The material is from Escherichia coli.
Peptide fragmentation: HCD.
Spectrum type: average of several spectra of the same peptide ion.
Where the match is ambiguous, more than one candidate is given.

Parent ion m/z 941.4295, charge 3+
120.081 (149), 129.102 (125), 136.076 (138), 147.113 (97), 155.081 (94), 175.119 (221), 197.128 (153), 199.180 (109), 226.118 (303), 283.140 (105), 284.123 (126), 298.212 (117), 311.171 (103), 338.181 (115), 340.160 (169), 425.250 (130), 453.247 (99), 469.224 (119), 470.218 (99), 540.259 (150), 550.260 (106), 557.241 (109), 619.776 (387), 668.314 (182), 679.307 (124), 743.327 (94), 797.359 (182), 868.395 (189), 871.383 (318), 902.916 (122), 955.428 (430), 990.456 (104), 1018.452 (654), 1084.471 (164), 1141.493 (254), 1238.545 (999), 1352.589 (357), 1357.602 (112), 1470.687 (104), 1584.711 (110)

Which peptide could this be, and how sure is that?
FGQHSWQFPQGGINPGESAEQAMYR, 99%

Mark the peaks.
- 120.081: immonium F
- 136.076: immonium Y
- 155.081: int(PG)
- 175.119: y1
- 226.118: int(PQ)
- 283.140: int(PQG)
- 284.123: int(PGE)
- 338.181: y2
- 340.160: int(PQGG)
- 453.247: int(PQGGI)
- 469.224: y3
- 470.218: b4
- 540.259: y4
- 557.241: b5
- 619.776: y11(2+)
- 668.314: y5
- 679.307: b12(2+)
- 743.327: b6
- 797.359: y6
- 868.395: y7
- 871.383: b7
- 902.916: y17(2+)
- 955.428: y8
- 990.456: a8
- 1018.452: b8
- 1084.471: y9
- 1141.493: y10
- 1238.545: y11
- 1352.589: y12
- 1357.602: b12
- 1470.687: b13

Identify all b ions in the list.
b4, b5, b6, b7, b8, b12 and b13.